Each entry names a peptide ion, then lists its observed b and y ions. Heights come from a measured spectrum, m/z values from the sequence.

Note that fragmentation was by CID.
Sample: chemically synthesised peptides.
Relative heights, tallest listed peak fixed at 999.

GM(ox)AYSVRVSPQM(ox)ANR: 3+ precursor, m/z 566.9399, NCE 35
747.8777:999 <y(13)^2>
712.3592:475 <y(12)^2>
630.8275:328 <y(11)^2>
366.6765:130 <y(6)^2>
732.3458:125 <y(6)>
587.3115:98 <y(10)^2>
484.2369:94 <b(9)^2>
276.1013:81 <b(3)>
537.7773:77 <y(9)^2>
205.0641:76 <b(2)>
439.1646:44 <b(4)>
410.1925:34 <y(7)^2>
967.4666:32 <b(9)>
526.1966:31 <b(5)>
507.2344:30 <y(4)>
762.8503:28 <b(14)^2>
781.3661:27 <b(7)>
440.7209:22 <b(8)^2>
670.3103:20 <b(12)^2>
391.1867:20 <b(7)^2>
459.7267:18 <y(8)^2>
360.1990:17 <y(3)>
819.3777:17 <y(7)>
532.7633:16 <b(10)^2>
880.4346:16 <b(8)>
635.2930:12 <y(5)>
596.7926:11 <b(11)^2>
175.1190:10 <y(1)>
918.4462:9 <y(8)>
705.8289:8 <b(13)^2>
289.1619:7 <y(2)>
254.1208:4 <y(4)^2>
821.3954:4 <y(14)^2>
318.1501:3 <y(5)^2>
1192.5779:1 <b(11)>
1064.5193:1 <b(10)>

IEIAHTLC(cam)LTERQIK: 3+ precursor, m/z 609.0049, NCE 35
791.9403:999 <y(13)^2>
856.4616:279 <y(14)^2>
699.8798:207 <y(11)^2>
783.4089:142 <b(13)^2>
631.3503:135 <y(10)^2>
243.1339:116 <b(2)>
580.8264:95 <y(9)^2>
719.3796:66 <b(12)^2>
774.4468:43 <y(6)>
564.3140:36 <b(5)>
356.2180:34 <b(3)>
524.2844:30 <y(8)^2>
544.3566:27 <y(4)>
388.2554:25 <y(3)>
576.8077:20 <b(10)^2>
673.3992:16 <y(5)>
427.2551:14 <b(4)>
272.6819:14 <y(4)^2>
887.5309:13 <y(7)>
1047.5615:12 <y(8)>
665.3617:11 <b(6)>
444.2691:11 <y(7)^2>
1160.6456:10 <y(9)>
938.4764:8 <b(8)>
387.7271:8 <y(6)^2>
469.7419:8 <b(8)^2>
778.4457:6 <b(7)>
260.1969:6 <y(2)>
526.2839:5 <b(9)^2>
641.3290:4 <b(11)^2>
1261.6932:4 <y(10)>
333.1845:4 <b(6)^2>
1281.6508:3 <b(11)>
1051.5604:3 <b(9)>
337.2032:3 <y(5)^2>
1437.7518:3 <b(12)>
194.6314:1 <y(3)^2>
1152.6082:1 <b(10)>

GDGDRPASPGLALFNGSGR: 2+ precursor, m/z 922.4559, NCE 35
836.4317:999 <y(17)^2>
750.3893:208 <y(7)>
750.4075:208 <y(15)^2>
1343.7067:100 <y(14)>
1088.5847:59 <y(11)>
501.2052:23 <b(5)>
821.4265:22 <y(8)>
1175.6167:19 <y(12)>
1207.6066:12 <b(13)>
756.3271:11 <b(8)>
1354.6750:10 <b(14)>
637.3052:10 <y(6)>
807.9210:10 <y(16)^2>
669.2951:8 <b(7)>
1094.5225:8 <b(12)>
1023.4854:8 <b(11)>
1468.7179:8 <b(15)>
490.2368:6 <y(5)>
991.5320:6 <y(10)>
376.1939:6 <y(4)>
1669.7928:5 <b(18)>
1246.6538:5 <y(13)>
934.5105:4 <y(9)>
672.3569:4 <y(14)^2>
544.7960:3 <y(11)^2>
910.4013:3 <b(10)>
806.8893:3 <b(17)^2>
835.4001:3 <b(18)^2>
598.2579:2 <b(6)>
547.7649:2 <b(12)^2>
853.3799:2 <b(9)>
604.3069:2 <b(13)^2>
1525.7394:2 <b(16)>
512.2463:2 <b(11)^2>
319.1725:1 <y(3)>
763.3734:1 <b(16)^2>
427.1936:1 <b(9)^2>
345.1041:1 <b(4)>
1671.8562:1 <y(17)>
1612.7714:1 <b(17)>
588.3120:1 <y(12)^2>
496.2696:1 <y(10)^2>
1499.8077:1 <y(15)>
1614.8347:1 <y(16)>

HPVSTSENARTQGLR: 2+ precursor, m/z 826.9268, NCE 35
758.3973:999 <y(14)^2>
709.8710:682 <y(13)^2>
739.8710:488 <b(14)^2>
801.4689:245 <y(7)>
660.3367:232 <y(12)^2>
915.5119:224 <y(8)>
1478.7346:207 <b(14)>
574.3307:168 <y(5)>
1319.6663:142 <y(12)>
1079.5228:92 <b(10)>
473.2831:91 <y(4)>
738.3417:81 <b(7)>
235.1190:78 <b(2)>
730.4318:60 <y(6)>
1044.5544:51 <y(9)>
1131.5865:46 <y(10)>
1308.6292:43 <b(12)>
345.2245:42 <y(3)>
1418.7346:42 <y(13)>
421.2194:40 <b(4)>
1232.6342:38 <y(11)>
288.2030:37 <y(2)>
683.3289:35 <b(13)^2>
923.4218:30 <b(9)>
1365.6505:27 <b(13)>
852.3846:26 <b(8)>
1180.5706:26 <b(11)>
522.2671:23 <b(5)>
1515.7874:19 <y(14)>
334.1874:17 <b(3)>
609.2991:14 <b(6)>
458.2596:14 <y(8)^2>
566.2969:7 <y(10)^2>
540.2651:3 <b(10)^2>

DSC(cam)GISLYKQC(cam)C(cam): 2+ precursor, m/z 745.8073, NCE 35
958.4121:999 <y(7)>
758.2960:545 <y(5)>
595.2327:537 <y(4)>
896.3818:262 <b(8)>
871.3801:225 <y(6)>
1152.5354:217 <b(10)>
533.2025:199 <b(5)>
1312.5660:186 <b(11)>
733.3185:147 <b(7)>
644.7778:109 <y(10)^2>
339.0791:105 <y(2)>
420.1183:97 <b(4)>
656.7867:94 <b(11)^2>
1128.5176:83 <y(9)>
620.2344:80 <b(6)>
467.1377:62 <y(3)>
688.2938:60 <y(11)^2>
1071.4962:48 <y(8)>
1024.4768:42 <b(9)>
363.0969:18 <b(3)>
576.7713:17 <b(10)^2>
436.1937:4 <y(6)^2>
536.2517:4 <y(8)^2>
1288.5482:2 <y(10)>
479.7097:2 <y(7)^2>

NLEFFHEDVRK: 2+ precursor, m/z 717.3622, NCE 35
1032.4421:999 <b(8)>
402.2823:631 <y(3)>
783.4108:361 <y(6)>
1077.5476:320 <y(8)>
930.4792:271 <y(7)>
603.7988:202 <y(9)^2>
646.3519:167 <y(5)>
1206.5902:155 <y(9)>
644.3094:149 <b(10)^2>
788.3726:141 <b(6)>
357.1768:136 <b(3)>
917.4152:134 <b(7)>
539.2775:130 <y(8)^2>
517.3093:115 <y(4)>
660.3408:94 <y(10)^2>
504.2453:74 <b(4)>
651.3137:61 <b(5)>
1131.5105:59 <b(9)>
228.1343:58 <b(2)>
459.2112:35 <b(7)^2>
303.2139:32 <y(2)>
392.2090:27 <y(6)^2>
1287.6117:19 <b(10)>
465.7432:15 <y(7)^2>
566.2589:7 <b(9)^2>

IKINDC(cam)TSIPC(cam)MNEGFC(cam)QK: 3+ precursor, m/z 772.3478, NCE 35
635.7543:999 <y(10)^2>
1045.5347:447 <b(9)>
1270.5013:129 <y(10)>
639.2919:73 <y(5)>
932.4506:66 <b(8)>
744.3709:61 <b(6)>
735.8124:47 <y(12)^2>
882.3774:45 <y(7)>
692.2963:44 <y(11)^2>
507.2126:40 <y(8)^2>
1101.4760:40 <y(18)^2>
838.8757:37 <b(14)^2>
1013.4179:29 <y(8)>
1037.4285:28 <y(17)^2>
435.2020:28 <y(3)>
717.3329:23 <b(12)^2>
523.2710:22 <b(9)^2>
582.2704:17 <y(4)>
867.3864:16 <b(15)^2>
845.4186:16 <b(7)>
923.8650:15 <y(15)^2>
980.8865:15 <y(16)^2>
651.8127:15 <b(11)^2>
1084.9652:14 <b(18)^2>
1173.4486:13 <y(9)>
584.3402:12 <b(5)>
866.3515:11 <y(14)^2>
1020.9359:11 <b(17)^2>
466.7289:9 <b(8)^2>
786.3362:8 <y(13)^2>
441.6924:7 <y(7)^2>
1302.6180:5 <b(11)>
1142.5874:5 <b(10)>
275.1714:4 <y(2)>
355.2704:4 <b(3)>
423.2129:4 <b(7)^2>
320.1496:3 <y(5)^2>
242.1863:3 <b(2)>
469.3133:3 <b(4)>
1470.6174:1 <y(12)>
384.6709:1 <y(6)^2>
235.1603:1 <b(4)^2>
291.6389:1 <y(4)^2>
1547.7015:1 <b(13)>

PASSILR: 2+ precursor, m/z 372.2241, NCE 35
575.3511:999 <y(5)>
646.3882:319 <y(6)>
169.0972:267 <b(2)>
488.3191:121 <y(4)>
256.1292:65 <b(3)>
401.2871:53 <y(3)>
288.1792:49 <y(5)^2>
288.2030:49 <y(2)>
175.1190:40 <y(1)>
343.1612:15 <b(4)>
569.3293:14 <b(6)>
456.2453:13 <b(5)>

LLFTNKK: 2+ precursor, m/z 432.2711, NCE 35
637.3668:999 <y(5)>
227.1754:200 <b(2)>
319.1870:156 <y(5)^2>
375.7291:133 <y(6)^2>
490.2984:110 <y(4)>
750.4509:62 <y(6)>
389.2507:21 <y(3)>
374.2438:17 <b(3)>
717.4294:13 <b(6)>
147.1128:10 <y(1)>
475.2915:6 <b(4)>
275.2078:5 <y(2)>
589.3344:4 <b(5)>
359.2183:1 <b(6)^2>